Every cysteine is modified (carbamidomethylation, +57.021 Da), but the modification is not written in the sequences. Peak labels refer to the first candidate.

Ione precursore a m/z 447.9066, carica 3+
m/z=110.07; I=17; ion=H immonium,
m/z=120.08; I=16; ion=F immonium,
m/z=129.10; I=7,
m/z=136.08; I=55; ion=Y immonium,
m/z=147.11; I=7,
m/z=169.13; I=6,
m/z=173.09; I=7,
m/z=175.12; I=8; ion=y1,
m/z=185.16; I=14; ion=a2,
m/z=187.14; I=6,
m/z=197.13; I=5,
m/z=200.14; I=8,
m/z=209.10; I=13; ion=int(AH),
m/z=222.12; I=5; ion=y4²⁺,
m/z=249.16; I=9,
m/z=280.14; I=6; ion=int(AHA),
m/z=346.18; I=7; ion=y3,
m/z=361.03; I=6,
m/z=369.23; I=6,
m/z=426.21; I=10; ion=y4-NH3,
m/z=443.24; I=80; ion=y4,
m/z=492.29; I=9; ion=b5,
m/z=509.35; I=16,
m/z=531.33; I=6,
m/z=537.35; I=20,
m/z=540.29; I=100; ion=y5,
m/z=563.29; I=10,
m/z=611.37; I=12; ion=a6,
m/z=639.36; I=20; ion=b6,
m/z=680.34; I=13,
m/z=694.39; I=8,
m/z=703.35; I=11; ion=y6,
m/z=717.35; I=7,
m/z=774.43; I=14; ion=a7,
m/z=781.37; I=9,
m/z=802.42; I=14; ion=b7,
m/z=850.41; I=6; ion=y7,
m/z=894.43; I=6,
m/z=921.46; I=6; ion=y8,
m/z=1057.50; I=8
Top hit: VLAHAFYPPNGR (confident, 99%)
Modifications: none
Molecular formula: C63H92N18O15
Intensity explained: 72%
Cleavages seen: 7 of 11
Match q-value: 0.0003
Source protein: Peptidase metallopeptidase domain-containing protein (NEMVEDRAFT_v1g164094, A7RY78)
Position in protein: 177-188
Organism: Nematostella vectensis
Precursor neutral mass: 1340.698 Da
Residues the ladder does not order: V1-H4, N10-G11

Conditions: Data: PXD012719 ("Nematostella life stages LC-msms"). Sample from Nematostella vectensis. Enzymatic digestion was performed using trypsin. Run on Q Exactive. Peaks come from MaxQuant's processed lists, in which most multiply charged fragments are given as 1+.